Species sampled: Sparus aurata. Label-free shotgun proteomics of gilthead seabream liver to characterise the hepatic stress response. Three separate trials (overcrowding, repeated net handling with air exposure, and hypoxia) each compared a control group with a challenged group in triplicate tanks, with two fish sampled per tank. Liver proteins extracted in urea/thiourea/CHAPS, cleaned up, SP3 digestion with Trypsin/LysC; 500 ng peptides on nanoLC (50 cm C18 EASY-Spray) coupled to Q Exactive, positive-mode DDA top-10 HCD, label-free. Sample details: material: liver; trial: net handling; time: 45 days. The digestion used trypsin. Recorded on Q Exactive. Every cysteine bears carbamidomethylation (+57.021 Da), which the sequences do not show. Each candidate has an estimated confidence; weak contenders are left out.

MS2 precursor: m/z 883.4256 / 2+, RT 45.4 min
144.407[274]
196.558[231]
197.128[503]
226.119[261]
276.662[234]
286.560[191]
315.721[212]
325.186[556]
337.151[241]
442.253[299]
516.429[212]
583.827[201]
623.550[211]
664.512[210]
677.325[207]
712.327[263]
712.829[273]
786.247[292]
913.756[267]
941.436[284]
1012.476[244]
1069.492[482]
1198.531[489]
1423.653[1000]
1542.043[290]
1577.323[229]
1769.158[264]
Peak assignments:
  677.325 y5+
  941.436 y7+
  1012.476 y8+
  1069.492 y9+
  1198.531 y10+
  1423.653 y12+
  712.327 y12++
  197.128 b2-H2O+
  325.186 b3-H2O+
  226.119 int(QP)
  712.829 y12++ isotope
Top hit: ITQPQEGATYECIQK (0.90)
Modifications: only the fixed ones
Formula: C75H120N20O27S
Error: +0.8 ppm
Explained intensity: 54%
Cleavages seen: 6 of 14
Protein match: Aldehyde dehydrogenase 1 family member L1 (ALDH1L1, A0A671UEE5)
Order not fixed by the main ion series: I1-Q3, P4-Q5, T9-Y10, E11-K15